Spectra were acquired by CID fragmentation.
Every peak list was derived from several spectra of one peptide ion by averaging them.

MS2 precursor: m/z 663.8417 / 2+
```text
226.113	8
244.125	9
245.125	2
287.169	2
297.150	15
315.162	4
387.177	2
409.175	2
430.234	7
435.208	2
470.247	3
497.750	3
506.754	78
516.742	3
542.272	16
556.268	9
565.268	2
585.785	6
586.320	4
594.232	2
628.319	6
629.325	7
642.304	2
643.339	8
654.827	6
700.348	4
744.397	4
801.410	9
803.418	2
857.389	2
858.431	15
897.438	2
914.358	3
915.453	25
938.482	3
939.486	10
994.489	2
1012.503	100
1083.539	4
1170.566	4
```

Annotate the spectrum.
| m/z | ion |
|---|---|
| 226.113 | b3-H2O |
| 244.125 | b3 |
| 245.125 | b3 isotope |
| 287.169 | a4 |
| 297.150 | b4-H2O |
| 315.162 | b4 |
| 430.234 | y4 |
| 497.750 | y12-H2O++ |
| 506.754 | y12++ |
| 542.272 | y13++ |
| 565.268 | b8-H2O |
| 585.785 | y14++ |
| 586.320 | y6 |
| 643.339 | y7 |
| 654.827 | prec-H2O++ |
| 744.397 | y8 |
| 801.410 | y9 |
| 858.431 | y10 |
| 897.438 | b12 |
| 915.453 | y11 |
| 994.489 | y12-H2O |
| 1012.503 | y12 |
| 1083.539 | y13 |
| 1170.566 | y14 |

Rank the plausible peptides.
GVSAPGGGTGGVGPTR (99%)

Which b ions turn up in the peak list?
b3, b4 and b12.

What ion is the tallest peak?
The peak at m/z 1012.503 belongs to y12, i.e. the last 12 residues (PGGGTGGVGPTR), charge 1+.

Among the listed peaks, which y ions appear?
y4, y6, y7, y8, y9, y10, y11, y12, y13 and y14.